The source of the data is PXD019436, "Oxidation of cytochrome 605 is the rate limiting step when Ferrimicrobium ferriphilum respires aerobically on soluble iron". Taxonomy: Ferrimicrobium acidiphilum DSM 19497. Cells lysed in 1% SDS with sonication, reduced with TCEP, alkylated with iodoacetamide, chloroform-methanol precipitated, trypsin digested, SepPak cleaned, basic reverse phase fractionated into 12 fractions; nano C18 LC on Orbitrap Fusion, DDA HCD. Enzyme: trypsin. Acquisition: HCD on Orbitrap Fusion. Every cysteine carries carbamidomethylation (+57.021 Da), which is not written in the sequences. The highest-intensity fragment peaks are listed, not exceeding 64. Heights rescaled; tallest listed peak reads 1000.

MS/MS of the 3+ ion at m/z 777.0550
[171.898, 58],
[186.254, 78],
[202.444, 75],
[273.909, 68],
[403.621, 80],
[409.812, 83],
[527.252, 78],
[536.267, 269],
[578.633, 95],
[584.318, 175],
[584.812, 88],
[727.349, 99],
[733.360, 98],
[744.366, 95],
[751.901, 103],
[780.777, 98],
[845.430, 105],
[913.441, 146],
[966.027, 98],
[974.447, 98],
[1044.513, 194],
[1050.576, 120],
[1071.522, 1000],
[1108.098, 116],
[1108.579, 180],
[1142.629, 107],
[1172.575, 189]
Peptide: GGVTQNPYLNLTPETWYFTK (prob. 90%)
PTMs: none
Molecular formula: C109H157N25O32
Mass error: +0.2 ppm
Explained intensity: 57%
Backbone bonds with an ion: 6 of 19
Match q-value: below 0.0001
What each peak is: 1071.52 y8 | 536.27 y8²⁺ | 1044.51 b10 | 1172.58 y9 | 913.44 b9-NH3 | 845.43 y6 | 727.35 y5-NH3 | 974.45 y7 | 744.37 y5 | 527.25 y8-H2O²⁺